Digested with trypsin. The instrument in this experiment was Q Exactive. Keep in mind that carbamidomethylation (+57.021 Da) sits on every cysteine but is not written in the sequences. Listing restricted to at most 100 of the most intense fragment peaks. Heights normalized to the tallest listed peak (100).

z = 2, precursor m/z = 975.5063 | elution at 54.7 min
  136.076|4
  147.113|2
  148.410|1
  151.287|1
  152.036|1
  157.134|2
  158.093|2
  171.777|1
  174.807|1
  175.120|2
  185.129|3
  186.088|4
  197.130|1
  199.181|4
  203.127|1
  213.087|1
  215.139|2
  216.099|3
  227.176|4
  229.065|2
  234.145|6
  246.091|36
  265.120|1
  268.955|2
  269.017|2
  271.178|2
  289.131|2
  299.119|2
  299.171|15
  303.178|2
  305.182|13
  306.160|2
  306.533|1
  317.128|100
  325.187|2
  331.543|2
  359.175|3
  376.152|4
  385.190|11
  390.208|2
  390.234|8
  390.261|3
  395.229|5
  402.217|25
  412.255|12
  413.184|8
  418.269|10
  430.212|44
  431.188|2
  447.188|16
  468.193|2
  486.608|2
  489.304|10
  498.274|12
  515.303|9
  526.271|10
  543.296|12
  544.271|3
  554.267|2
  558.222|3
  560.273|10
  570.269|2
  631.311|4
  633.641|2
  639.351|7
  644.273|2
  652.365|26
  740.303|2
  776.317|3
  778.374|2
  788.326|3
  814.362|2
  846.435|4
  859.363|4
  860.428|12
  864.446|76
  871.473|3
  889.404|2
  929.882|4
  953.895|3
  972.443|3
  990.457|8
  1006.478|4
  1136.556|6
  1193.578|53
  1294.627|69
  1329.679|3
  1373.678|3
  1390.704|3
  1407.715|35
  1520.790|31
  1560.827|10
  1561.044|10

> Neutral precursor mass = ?
1948.998 Da; that is (m/z − 1.00728) times 2.

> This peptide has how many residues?
19 residues.

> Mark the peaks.
  147.11 y1
  234.15 y2
  305.18 y3
  418.27 y4
  489.30 y5
  652.37 y6
  864.45 y8
  1136.56 y11
  1193.58 y12
  1294.63 y13
  1407.72 y14
  1520.79 y15
  246.09 b2
  317.13 b3
  430.21 b4
  543.30 b5
  871.47 b9
  846.44 y8-H2O
  560.27 y11-NH3^2+
  229.07 b2-NH3
  299.12 b3-H2O
  413.18 b4-NH3
  526.27 b5-NH3
  639.35 b6-NH3
  289.13 a3
  402.22 a4
  515.30 a5
  157.13 AI-CO internal
  158.09 NA-CO internal
  185.13 AI internal
  186.09 NA internal
  197.13 IT-H2O internal
  199.18 II-CO internal
  213.09 PD internal
  215.14 IT internal
  216.10 SQ internal
  227.18 II internal
  299.17 NAI internal
  376.15 PDY internal
  412.26 NAII internal
  447.19 PDYA internal
  631.31 PDYAIA internal
  136.08 imm Y

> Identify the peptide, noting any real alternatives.
MNAIIITGGSQPDYAIASK
How sure: 0.99

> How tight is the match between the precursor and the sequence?
With a calculated m/z of 975.5037, the error comes to +2.7 ppm.

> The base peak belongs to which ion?
At m/z 317.128: b3, corresponding to the first 3 residues (MNA), charge 1+.

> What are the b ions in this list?
b2, b3, b4, b5 and b9.

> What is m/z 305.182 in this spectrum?
The ion at m/z 305.182 is y3, corresponding to the last 3 residues (ASK), charge 1+.